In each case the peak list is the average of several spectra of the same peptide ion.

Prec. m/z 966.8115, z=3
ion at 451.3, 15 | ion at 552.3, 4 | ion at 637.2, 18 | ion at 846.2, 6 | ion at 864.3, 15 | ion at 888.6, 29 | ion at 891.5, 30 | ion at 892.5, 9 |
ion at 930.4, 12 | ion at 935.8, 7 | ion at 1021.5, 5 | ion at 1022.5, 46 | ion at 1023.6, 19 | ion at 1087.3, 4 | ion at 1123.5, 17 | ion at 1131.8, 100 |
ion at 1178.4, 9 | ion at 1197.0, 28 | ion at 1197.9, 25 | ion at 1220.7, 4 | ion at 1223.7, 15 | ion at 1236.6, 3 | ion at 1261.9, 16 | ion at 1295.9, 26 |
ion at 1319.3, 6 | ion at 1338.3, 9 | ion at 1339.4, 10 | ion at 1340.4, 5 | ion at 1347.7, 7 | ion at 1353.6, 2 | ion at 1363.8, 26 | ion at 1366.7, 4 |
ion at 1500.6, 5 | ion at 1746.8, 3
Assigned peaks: 637.2: y5 | 846.2: y7-18 | 864.3: y7 | 888.6: b14^2+ | 891.5: b6 | 892.5: b6 isotope | 930.4: y16-17^2+ or y16-18^2+ | 1022.5: b7 | 1023.6: b7 isotope | 1123.5: y9 | 1131.8: b18^2+ | 1197.0: b19^2+ | 1220.7: a9 | 1236.6: y10 | 1261.9: b20^2+ | 1319.3: b21^2+ | 1347.7: b10 | 1353.6: b22-18^2+
Ranking:
* [+304.2054]-TGDLSLMPEVSVELVC[+57.0215]NLMEDSR, 90%
Modifications: an iTRAQ 8-plex tag on the N-terminus and carbamidomethylation on C16
Explained intensity: 68%
Bonds covered: 10 of 22
From protein: Peroxisomal fatty acid beta-oxidation multifunctional protein AIM1 (AIM1, Q9ZPI6)

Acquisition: Taxon: Arabidopsis thaliana. Ions fragmented via CID. Fragment m/z values are accurate only to about 0.5.